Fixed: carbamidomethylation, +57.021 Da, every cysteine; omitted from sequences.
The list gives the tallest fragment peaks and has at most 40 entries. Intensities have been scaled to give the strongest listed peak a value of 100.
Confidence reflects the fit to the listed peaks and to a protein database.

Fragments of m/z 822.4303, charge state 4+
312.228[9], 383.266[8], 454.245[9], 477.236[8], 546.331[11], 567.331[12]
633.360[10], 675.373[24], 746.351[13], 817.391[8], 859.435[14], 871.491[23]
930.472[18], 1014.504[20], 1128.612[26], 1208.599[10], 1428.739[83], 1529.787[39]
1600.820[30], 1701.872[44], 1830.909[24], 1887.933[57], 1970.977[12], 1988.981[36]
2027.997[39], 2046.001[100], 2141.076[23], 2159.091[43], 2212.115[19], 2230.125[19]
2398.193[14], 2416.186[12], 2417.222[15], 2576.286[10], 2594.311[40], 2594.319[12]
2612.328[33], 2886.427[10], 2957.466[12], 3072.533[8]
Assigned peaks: 633.360 y5, 1428.739 y12, 1529.787 y13, 1600.820 y14, 1701.872 y15, 1830.909 y16, 1887.933 y17, 1988.981 y18, 2046.001 y19, 2159.091 y20, 2230.125 y21, 2416.186 y22, 1208.599 y22^2, 2612.328 y24, 312.228 b3, 383.266 b4, 546.331 b5, 675.373 b6, 871.491 b8, 1128.612 b10, 1970.977 y18-H2O, 2027.997 y19-H2O, 1014.504 y19-H2O^2, 2141.076 y20-H2O, 2212.115 y21-H2O, 2398.193 y22-H2O, 2594.311 y24-H2O, 2886.427 y26-H2O, 2957.466 y27-H2O, 454.245 int PVWA, 477.236 int IAYE, 567.331 int PVWAI
Assignment: VVIAYEPVWAIGTGETATPEQAQEIHAHIR
Est. probability: 0.99
Close rivals: none
Monoisotopic mass: 3285.6782 Da; Mass error: +4.2 ppm; Intensity explained: 90%; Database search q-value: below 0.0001; Organism: Chryseobacterium nematophagum; Observed mass: 3285.692 Da; Order taken from the database: V1-I3, P7-V8, P19-I25, H26-R30

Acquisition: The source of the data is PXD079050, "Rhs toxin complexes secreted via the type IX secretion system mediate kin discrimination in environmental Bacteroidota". The sample was prepared from Chryseobacterium nematophagum. The sample: material: culture supernatant (secreted proteins); genotype: wild type; time: overnight culture; extract: TCA precipitation. The digesting enzyme was trypsin. Instrument | timsTOF HT.